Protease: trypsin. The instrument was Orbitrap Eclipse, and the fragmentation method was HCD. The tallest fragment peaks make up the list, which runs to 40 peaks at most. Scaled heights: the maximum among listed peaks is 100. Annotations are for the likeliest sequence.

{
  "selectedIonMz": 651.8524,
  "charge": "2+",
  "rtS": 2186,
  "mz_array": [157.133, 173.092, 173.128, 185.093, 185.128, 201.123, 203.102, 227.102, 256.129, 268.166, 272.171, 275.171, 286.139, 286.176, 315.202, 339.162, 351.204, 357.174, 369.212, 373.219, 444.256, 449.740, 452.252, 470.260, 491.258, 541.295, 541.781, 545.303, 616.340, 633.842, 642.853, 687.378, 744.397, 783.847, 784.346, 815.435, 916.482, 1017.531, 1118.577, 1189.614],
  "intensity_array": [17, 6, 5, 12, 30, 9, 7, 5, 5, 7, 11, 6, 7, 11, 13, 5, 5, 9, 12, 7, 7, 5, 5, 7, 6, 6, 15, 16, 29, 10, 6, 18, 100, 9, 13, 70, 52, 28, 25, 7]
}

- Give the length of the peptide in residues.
  Peptide length = 14 residues.

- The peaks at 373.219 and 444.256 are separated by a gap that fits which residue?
  Difference 71.037, in line with alanine (A) (residue mass 71.037).

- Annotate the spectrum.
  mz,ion
157.133,a2
173.092,AT internal
185.093,TT-H2O internal
185.128,b2
203.102,TT internal
268.166,b3-H2O
272.171,y2
286.176,b3
369.212,b4-H2O
373.219,y3
444.256,y4
449.740,y10-H2O 2+
470.260,b5-H2O
541.295,b6-H2O
545.303,y5
642.853,p-H2O 2+
744.397,y8
815.435,y9
916.482,y10
1017.531,y11
1118.577,y12
1189.614,y13

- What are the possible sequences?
  IATTTAGAATATPR 0.99

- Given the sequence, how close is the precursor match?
  The deviation from the calculated m/z of 651.8542 is -2.8 ppm.